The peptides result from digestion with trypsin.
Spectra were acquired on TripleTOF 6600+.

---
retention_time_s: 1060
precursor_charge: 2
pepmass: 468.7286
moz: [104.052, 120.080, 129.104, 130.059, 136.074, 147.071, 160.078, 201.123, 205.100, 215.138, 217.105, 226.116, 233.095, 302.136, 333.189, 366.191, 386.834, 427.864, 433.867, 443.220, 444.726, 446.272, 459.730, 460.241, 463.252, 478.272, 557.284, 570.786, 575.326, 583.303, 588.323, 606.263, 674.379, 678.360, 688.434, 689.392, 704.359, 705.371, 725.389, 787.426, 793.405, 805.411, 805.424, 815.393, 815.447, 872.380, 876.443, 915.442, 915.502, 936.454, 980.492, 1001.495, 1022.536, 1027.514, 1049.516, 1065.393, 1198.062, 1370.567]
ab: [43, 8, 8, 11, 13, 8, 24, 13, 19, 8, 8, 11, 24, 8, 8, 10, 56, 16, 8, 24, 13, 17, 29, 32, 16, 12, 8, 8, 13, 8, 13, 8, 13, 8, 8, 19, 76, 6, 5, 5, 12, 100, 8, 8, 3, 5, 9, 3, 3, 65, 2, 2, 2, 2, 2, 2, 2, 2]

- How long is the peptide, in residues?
  7 residues in total.

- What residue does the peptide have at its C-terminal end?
  Residue: lysine (K).

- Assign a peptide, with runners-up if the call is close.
  1. MTEELWK | 0.95

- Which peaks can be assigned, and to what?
  104.052: immonium M, 205.100: a(2), 233.095: b(2), 333.189: y(2), 446.272: y(3), 459.730: precursor-H2O²⁺, 575.326: y(4), 704.359: y(5), 805.411: y(6)